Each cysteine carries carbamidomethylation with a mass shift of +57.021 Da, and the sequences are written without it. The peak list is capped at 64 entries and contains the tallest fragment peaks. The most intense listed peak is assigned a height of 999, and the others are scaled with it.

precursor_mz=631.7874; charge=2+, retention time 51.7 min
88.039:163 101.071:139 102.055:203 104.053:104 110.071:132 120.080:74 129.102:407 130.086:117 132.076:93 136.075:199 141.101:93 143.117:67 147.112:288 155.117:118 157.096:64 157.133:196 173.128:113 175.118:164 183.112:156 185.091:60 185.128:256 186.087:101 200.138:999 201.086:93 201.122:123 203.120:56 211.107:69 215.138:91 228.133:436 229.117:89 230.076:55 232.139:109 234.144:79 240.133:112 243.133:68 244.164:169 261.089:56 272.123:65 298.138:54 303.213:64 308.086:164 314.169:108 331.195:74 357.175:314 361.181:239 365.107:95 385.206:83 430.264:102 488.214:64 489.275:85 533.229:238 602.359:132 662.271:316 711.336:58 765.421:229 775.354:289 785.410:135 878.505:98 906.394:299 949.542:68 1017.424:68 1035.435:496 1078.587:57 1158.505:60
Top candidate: NIEMIEGDEGR
Match probability: 99%
Modified residues: none
Elemental formula: C50H83N15O21S
Calculated monoisotopic mass: 1261.5609 Da
Cleavages seen: 8 of 10
Protein match: hexokinase (HKDC1, A0A671YLH7)
Protein positions: 692-702
Labelled peaks: 175.118 -> y1 +R, 232.139 -> y2 +G, 361.181 -> y3 +E, 533.229 -> y5 +GD, 662.271 -> y6 +E, 775.354 -> y7 +I, 906.394 -> y8 +M, 1035.435 -> y9 +E, 228.133 -> b2 +NI, 357.175 -> b3 +E, 488.214 -> b4 +M, 1017.424 -> y9-H2O, 211.107 -> b2-NH3, 200.138 -> a2, 215.138 -> internal IE-CO, 243.133 -> internal IE, 261.089 -> internal EM, 88.039 -> imm. D, 102.055 -> imm. E, 104.053 -> imm. M

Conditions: The analysed material came from Sparus aurata. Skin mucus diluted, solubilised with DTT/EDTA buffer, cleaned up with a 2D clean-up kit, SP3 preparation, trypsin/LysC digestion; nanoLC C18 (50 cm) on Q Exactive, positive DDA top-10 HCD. The digesting enzyme was trypsin. Instrument = Q Exactive.